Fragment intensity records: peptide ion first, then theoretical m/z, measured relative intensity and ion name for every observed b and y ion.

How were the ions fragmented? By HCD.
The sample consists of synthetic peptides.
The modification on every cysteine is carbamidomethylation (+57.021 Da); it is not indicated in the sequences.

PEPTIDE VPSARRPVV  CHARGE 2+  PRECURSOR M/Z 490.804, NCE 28
(118.086,6) y1
(197.128,36) b2
(314.207,36) y3
(334.204,50) b6++
(349.227,14) y6++
(432.264,78) b8++
(441.269,1000) y8++
(470.309,40) y4
(511.299,11) b5
(667.400,37) b6
(784.479,18) y7
(881.532,13) y8

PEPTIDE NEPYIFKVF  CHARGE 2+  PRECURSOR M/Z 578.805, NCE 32
(166.086,567) y1
(244.093,479) b2
(265.155,163) y2
(341.146,75) b3
(393.250,281) y3
(457.263,1000) y7++
(540.318,371) y4
(653.402,433) y5
(816.465,397) y6
(913.518,544) y7
(991.525,71) b8

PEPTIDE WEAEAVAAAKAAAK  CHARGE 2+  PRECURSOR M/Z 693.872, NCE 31
(147.113,356) y1
(218.150,123) y2
(289.187,85) y3
(316.129,873) b2
(360.224,192) y4
(387.166,453) b3
(436.272,58) y10++
(488.319,168) y5
(516.209,164) b4
(536.311,306) y12++
(559.356,218) y6
(587.246,190) b5
(600.833,89) y13++
(630.393,390) y7
(701.430,945) y8
(800.499,482) y9
(871.536,599) y10
(1000.579,338) y11
(1071.616,1000) y12
(1098.558,62) b11
(1169.595,38) b12
(1200.658,170) y13
(1240.632,44) b13

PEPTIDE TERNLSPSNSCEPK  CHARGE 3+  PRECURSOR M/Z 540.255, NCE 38
(147.113,303) y1
(231.098,99) b2
(244.166,1000) y2
(307.666,87) b5++
(351.182,170) b6++
(373.208,73) y3
(387.199,87) b3
(459.703,240) y8++
(501.242,584) b4
(533.239,98) y4
(614.326,531) b5
(620.271,232) y5
(701.358,716) b6
(734.314,370) y6
(821.346,485) y7
(918.399,675) y8

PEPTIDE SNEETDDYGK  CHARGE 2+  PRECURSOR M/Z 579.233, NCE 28
(147.113,163) y1
(202.082,635) b2
(204.134,224) y2
(331.125,153) b3
(349.653,38) y6++
(367.198,274) y3
(482.225,131) y4
(597.251,298) y5
(698.299,1000) y6
(827.342,569) y7
(956.384,830) y8

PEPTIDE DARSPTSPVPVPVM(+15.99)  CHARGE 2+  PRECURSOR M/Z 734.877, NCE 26
(166.053,128) y1
(265.122,27) y2
(343.172,16) b3
(362.174,1000) y3
(406.698,5) b8++
(430.204,13) b4
(456.233,10) b9++
(461.243,7) y4
(504.759,42) b10++
(554.293,17) b11++
(558.296,236) y5
(602.820,32) b12++
(628.305,17) b6
(641.845,3) y12++
(652.354,15) b13++
(715.337,31) b7
(754.417,19) y7
(812.390,3) b8
(841.449,7) y8
(911.458,339) b9
(1008.511,7) b10
(1039.549,5) y10
(1107.579,648) b11
(1126.581,7) y11
(1303.700,24) b13

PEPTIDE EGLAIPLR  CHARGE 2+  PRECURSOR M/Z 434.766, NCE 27
(175.119,64) y1
(187.071,85) b2
(249.674,15) y4++
(285.192,1) y5++
(288.203,11) y2
(300.155,52) b3
(341.734,6) y6++
(371.193,39) b4
(385.256,1000) y3
(484.277,4) b5
(498.340,248) y4
(569.377,375) y5
(682.461,42) y6
(739.482,28) y7

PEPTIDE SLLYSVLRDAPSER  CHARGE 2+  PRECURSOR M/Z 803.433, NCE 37
(175.119,615) y1
(201.123,659) b2
(304.162,42) y2
(314.207,328) b3
(391.194,16) y3
(415.709,14) y7++
(472.251,25) y8++
(477.271,46) b4
(488.246,173) y4
(521.786,38) y9++
(559.283,1000) y5
(564.303,40) b5
(565.302,41) y10++
(646.833,40) y11++
(663.371,13) b6
(674.310,146) y6
(703.375,50) y12++
(759.917,15) y13++
(776.455,4) b7
(830.411,13) y7
(932.556,57) b8
(943.496,11) y8
(1042.564,7) y9
(1047.583,440) b9
(1118.620,70) b10
(1129.596,15) y10
(1292.659,13) y11
(1302.705,17) b12
(1405.743,4) y12
(1431.748,108) b13